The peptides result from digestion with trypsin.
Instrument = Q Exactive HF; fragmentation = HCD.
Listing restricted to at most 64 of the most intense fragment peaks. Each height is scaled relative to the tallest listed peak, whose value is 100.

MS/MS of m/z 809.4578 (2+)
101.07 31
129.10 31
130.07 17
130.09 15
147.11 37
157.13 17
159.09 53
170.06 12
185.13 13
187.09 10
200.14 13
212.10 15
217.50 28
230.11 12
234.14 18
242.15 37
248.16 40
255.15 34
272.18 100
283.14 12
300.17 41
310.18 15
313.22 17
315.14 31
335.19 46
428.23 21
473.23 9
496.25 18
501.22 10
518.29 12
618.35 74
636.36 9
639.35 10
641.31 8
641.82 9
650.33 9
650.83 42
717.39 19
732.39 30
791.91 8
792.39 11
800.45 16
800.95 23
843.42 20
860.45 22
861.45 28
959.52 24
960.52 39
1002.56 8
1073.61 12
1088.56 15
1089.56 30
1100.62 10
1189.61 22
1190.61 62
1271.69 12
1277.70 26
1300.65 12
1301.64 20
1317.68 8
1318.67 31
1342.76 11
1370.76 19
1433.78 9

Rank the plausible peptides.
ALGVGFATRQVGNVTK (confidence 99%)

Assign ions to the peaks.
y1 +K	147.11
y2 +T	248.16
y5 +GNV	518.29
y9	1002.56
y10 +A	1073.61
y12 +GF	1277.70
y12^2+	639.35
y14 +GV	1433.78
b2 +AL	185.13
b3 +G	242.15
b8	717.39
b11 +RQV	1100.62
b13 +GN	1271.69
b14 +V	1370.76
y1-H2O	129.10
y1-NH3	130.09
a2	157.13
a14	1342.76
precursor-H2O^2+	800.45
precursor-NH3^2+	800.95
imm Q	101.07

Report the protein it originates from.
Fatty acid-binding protein, brain (Fabp7, P51880), residues 23 to 38.

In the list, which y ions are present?
y1, y2, y5, y9, y10, y12 and y14.